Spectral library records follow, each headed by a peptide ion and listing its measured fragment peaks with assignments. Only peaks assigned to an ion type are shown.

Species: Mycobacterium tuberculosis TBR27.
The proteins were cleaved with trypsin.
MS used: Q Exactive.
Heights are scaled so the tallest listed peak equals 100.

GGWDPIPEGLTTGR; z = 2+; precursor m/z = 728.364
• 159.09 | 35 "imm W"
• 175.12 | 6 "y1"
• 183.15 | 24 "internal PI-CO"
• 199.11 | 3 "internal PE-CO"
• 211.14 | 7 "internal PI"
• 213.09 | 3 "internal DP"
• 227.10 | 4 "internal PE"
• 283.12 | 3 "b3-H2O"
• 284.12 | 3 "internal PEG"
• 301.13 | 13 "b3"
• 302.11 | 11 "internal WD"
• 326.17 | 2 "internal DPI"
• 415.72 | 14 "y8++"
• 416.16 | 17 "b4"
• 434.23 | 6 "y4"
• 435.23 | 2 "y4 isotope"
• 513.21 | 6 "b5"
• 604.34 | 15 "y6"
• 626.29 | 10 "b6"
• 733.39 | 4 "y7"
• 734.38 | 2 "y7 isotope"
• 830.44 | 100 "y8"
• 943.52 | 5 "y9"
• 1040.57 | 48 "y10"
• 1155.60 | 4 "y11"
• 1156.61 | 4 "y11 isotope"
Estimated probability: 0.99

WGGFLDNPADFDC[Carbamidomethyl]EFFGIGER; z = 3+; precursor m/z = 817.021
• 120.08 | 95 "imm F"
• 159.09 | 13 "imm W"
• 175.12 | 44 "y1"
• 235.11 | 10 "internal DF-CO"
• 263.10 | 13 "internal DF"
• 284.13 | 28 "internal PAD"
• 290.08 | 13 "internal C[Carbamidomethyl]E"
• 301.13 | 13 "b3"
• 344.16 | 10 "y3-NH3"
• 361.18 | 71 "y3"
• 474.26 | 20 "y4"
• 531.29 | 100 "y5"
• 546.22 | 21 "internal PADFD"
• 561.28 | 11 "b5"
• 676.31 | 13 "b6"
• 678.36 | 90 "y6"
• 773.33 | 33 "b7-NH3"
• 825.43 | 60 "y7"
• 954.47 | 26 "y8"
• 1073.47 | 12 "b10"
• 1114.49 | 25 "y9"
• 1229.53 | 10 "y10"
• 1230.54 | 14 "y10 isotope"
Estimated probability: 0.99

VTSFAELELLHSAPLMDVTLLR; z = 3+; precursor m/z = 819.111
• 120.08 | 30 "imm F"
• 173.13 | 63 "a2"
• 175.12 | 22 "y1"
• 183.11 | 37 "b2-H2O"
• 201.09 | 13 "internal AE"
• 201.12 | 53 "b2"
• 207.11 | 32 "internal SF-CO"
• 235.11 | 15 "internal SF"
• 243.13 | 13 "internal EL"
• 270.14 | 46 "b3-H2O"
• 601.40 | 42 "y5"
• 676.87 | 13 "y12++"
• 716.43 | 22 "y6"
• 847.47 | 29 "y7"
• 1011.06 | 16 "y18++"
• 1011.56 | 29 "y18++ isotope"
• 1057.61 | 100 "y9"
• 1119.60 | 13 "y20-NH3++"
• 1128.11 | 17 "y20++"
• 1215.67 | 64 "y11"
• 1352.74 | 41 "y12"
• 1353.74 | 53 "y12 isotope"
• 1465.82 | 16 "y13"
• 1466.84 | 16 "y13 isotope"
Estimated probability: 0.99

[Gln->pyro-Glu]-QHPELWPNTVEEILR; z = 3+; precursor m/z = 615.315
• 159.09 | 17 "imm W"
• 175.12 | 24 "y1"
• 212.10 | 23 "internal PN"
• 221.10 | 18 "a2"
• 227.10 | 17 "internal PE"
• 249.10 | 35 "b2"
• 288.20 | 10 "y2"
• 295.14 | 16 "internal PNT-H2O"
• 313.15 | 10 "internal PNT"
• 340.19 | 28 "internal PEL"
• 401.29 | 18 "y3"
• 475.19 | 37 "b4"
• 526.27 | 10 "internal PELW"
• 526.79 | 9 "y9-H2O++"
• 527.28 | 12 "y9-NH3++"
• 530.33 | 30 "y4"
• 560.28 | 17 "a5"
• 588.28 | 78 "b5"
• 641.36 | 10 "y5-H2O"
• 659.37 | 100 "y5"
• 746.36 | 21 "a6"
• 758.44 | 31 "y6"
• 774.36 | 35 "b6"
• 859.48 | 21 "y7"
• 956.51 | 10 "y8-NH3"
• 973.53 | 13 "y8"
Estimated probability: 0.99

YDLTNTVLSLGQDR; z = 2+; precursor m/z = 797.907
• 136.08 | 34 "imm Y"
• 175.12 | 53 "y1"
• 251.10 | 18 "a2"
• 279.10 | 35 "b2"
• 475.22 | 42 "y4"
• 588.31 | 18 "y5"
• 675.34 | 68 "y6"
• 788.42 | 100 "y7"
• 887.49 | 48 "y8"
• 988.54 | 30 "y9"
• 1085.56 | 14 "y10-NH3"
• 1102.58 | 35 "y10"
• 1203.62 | 23 "y11"
Estimated probability: 0.99

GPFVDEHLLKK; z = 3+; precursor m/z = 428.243
• 120.08 | 83 "imm F"
• 127.09 | 100 "a2"
• 129.10 | 66 "y1-H2O"
• 130.09 | 26 "y1-NH3"
• 147.11 | 33 "y1"
• 155.08 | 58 "b2"
• 217.13 | 19 "internal PF-CO"
• 219.15 | 85 "internal FV-CO"
• 245.13 | 10 "internal PF"
• 247.14 | 13 "internal FV"
• 249.10 | 10 "internal EH-H2O"
• 251.15 | 11 "internal HL"
• 267.11 | 12 "internal EH"
• 275.21 | 15 "y2"
• 302.15 | 13 "b3"
• 362.18 | 17 "internal EHL-H2O"
• 375.24 | 23 "y6-H2O++"
• 380.19 | 11 "internal EHL"
• 382.14 | 24 "internal DEH"
• 384.24 | 10 "y6++"
• 388.29 | 14 "y3"
• 441.75 | 20 "y7++"
• 459.22 | 10 "internal PFVD"
• 481.20 | 10 "internal VDEH"
• 491.29 | 35 "y8++"
• 495.22 | 29 "internal DEHL"
• 501.38 | 22 "y4"
• 564.82 | 31 "y9++"
• 638.43 | 18 "y5"
• 767.47 | 11 "y6"
• 882.50 | 50 "y7"
Estimated probability: 0.99